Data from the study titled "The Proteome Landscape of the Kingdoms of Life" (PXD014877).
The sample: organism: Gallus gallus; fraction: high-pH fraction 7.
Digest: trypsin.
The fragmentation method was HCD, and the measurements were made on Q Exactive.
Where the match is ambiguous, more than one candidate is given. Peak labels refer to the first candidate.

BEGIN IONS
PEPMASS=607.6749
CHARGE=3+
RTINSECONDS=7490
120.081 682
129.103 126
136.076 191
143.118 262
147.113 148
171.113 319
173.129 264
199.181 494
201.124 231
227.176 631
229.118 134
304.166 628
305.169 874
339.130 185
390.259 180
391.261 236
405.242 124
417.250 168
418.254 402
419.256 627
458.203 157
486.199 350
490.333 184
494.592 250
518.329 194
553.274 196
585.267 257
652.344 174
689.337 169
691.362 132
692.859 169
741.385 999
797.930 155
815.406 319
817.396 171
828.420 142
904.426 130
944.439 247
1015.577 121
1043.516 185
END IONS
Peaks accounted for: 741.385 y14++ | 227.176 b2 | 199.181 a2 | 494.592 y14+++ | 692.859 y13++ | 797.930 y15++ | 147.113 y1 | 828.420 y8 | 691.362 y7 | 129.103 y1-H2O
Proposed sequence: LLLPGELAK(cm)HAVSEGTK
P(correct): 0.40
Neutral mass: 1820.003 Da